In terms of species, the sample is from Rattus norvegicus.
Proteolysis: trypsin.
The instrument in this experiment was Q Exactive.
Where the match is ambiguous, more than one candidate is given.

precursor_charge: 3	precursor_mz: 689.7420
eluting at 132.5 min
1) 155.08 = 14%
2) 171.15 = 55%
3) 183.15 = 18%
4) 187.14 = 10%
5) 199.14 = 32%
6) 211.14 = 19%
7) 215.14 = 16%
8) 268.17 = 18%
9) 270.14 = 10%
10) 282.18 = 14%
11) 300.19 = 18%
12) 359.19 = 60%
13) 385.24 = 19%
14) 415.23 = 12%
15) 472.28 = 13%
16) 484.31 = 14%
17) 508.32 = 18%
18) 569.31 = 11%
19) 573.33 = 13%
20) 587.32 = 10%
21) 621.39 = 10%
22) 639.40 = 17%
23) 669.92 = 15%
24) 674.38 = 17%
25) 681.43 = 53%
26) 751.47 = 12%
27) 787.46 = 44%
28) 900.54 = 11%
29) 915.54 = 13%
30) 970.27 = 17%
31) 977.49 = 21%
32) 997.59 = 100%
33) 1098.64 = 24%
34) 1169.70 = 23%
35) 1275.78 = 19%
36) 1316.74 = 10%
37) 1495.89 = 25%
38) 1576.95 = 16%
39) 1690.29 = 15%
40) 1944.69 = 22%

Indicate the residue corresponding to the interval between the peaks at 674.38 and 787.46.
gap=113.08; residue=leucine or isoleucine (L/I); residue mass=113.08

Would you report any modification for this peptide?
No, there is none to report.

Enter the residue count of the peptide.
The peptide is 20 residues long.

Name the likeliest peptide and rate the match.
VVTIAPGLFATPLLTTLPDK (very strong)

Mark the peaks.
{"y3": 359.19, "y4": 472.28, "y5": 573.33, "y6": 674.38, "y7": 787.46, "y8": 900.54, "y9": 997.59, "y10": 1098.64, "y12": 1316.74, "b2": 199.14, "b3": 300.19, "b5": 484.31, "b8": 751.47, "b3-18": 282.18, "a2": 171.15, "internal PG": 155.08, "internal PL-28": 183.15, "internal TI-28": 187.14, "internal PL": 211.14, "internal TI": 215.14, "internal PGL": 268.17, "internal ATP": 270.14, "internal VTIA": 385.24, "internal PGLFAT": 587.32}

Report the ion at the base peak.
The m/z 997.59 peak is y9, meaning the last 9 residues (PLLTTLPDK), charge 1+.

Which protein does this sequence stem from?
3-hydroxyacyl-CoA dehydrogenase type-2 (Hsd17b10, O70351), residues 193 to 212.

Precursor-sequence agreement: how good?
By calculation the m/z is 689.7415, which means an error of +0.7 ppm.